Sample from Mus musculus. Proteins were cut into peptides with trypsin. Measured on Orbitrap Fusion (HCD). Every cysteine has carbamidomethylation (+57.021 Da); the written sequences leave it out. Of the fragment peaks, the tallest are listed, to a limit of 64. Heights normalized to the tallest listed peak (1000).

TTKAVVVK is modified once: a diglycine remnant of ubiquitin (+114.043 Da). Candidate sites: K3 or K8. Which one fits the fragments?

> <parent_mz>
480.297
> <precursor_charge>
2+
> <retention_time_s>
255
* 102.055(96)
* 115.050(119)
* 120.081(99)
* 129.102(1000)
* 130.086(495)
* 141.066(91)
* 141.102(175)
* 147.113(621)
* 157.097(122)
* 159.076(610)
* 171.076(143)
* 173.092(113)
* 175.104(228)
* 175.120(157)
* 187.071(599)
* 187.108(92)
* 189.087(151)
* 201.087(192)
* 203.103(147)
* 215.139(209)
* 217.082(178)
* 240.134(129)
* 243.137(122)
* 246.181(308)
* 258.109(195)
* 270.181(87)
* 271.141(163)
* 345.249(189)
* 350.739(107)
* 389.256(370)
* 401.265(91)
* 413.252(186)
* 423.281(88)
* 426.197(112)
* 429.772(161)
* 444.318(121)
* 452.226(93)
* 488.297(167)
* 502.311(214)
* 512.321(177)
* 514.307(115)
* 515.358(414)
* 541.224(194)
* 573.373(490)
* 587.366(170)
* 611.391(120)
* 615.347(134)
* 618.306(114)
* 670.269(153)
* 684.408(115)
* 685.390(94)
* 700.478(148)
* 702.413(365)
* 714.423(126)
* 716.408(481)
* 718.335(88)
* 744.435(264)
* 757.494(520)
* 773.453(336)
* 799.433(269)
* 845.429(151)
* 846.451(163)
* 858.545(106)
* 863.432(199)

Judged by y1 at 147.113, y2 at 246.181 and y5 at 515.358, the fit is to K3 and not to K8. The modification is located at K3, i.e. TTK[GG]AVVVK.

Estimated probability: 99%
Fragment matches: 147.113 y1 +K; 246.181 y2 +V; 345.249 y3 +V; 444.318 y4 +V; 515.358 y5 +A; 757.494 y6 +K[GG]; 858.545 y7 +T; 429.772 y7++; 203.103 b2 +TT; 615.347 b5 +K[GG]AV; 714.423 b6 +V; 129.102 y1-H2O; 130.086 y1-NH3; 175.104 a2; 270.181 AVV internal; 413.252 K[GG]AV internal; 512.321 K[GG]AVV internal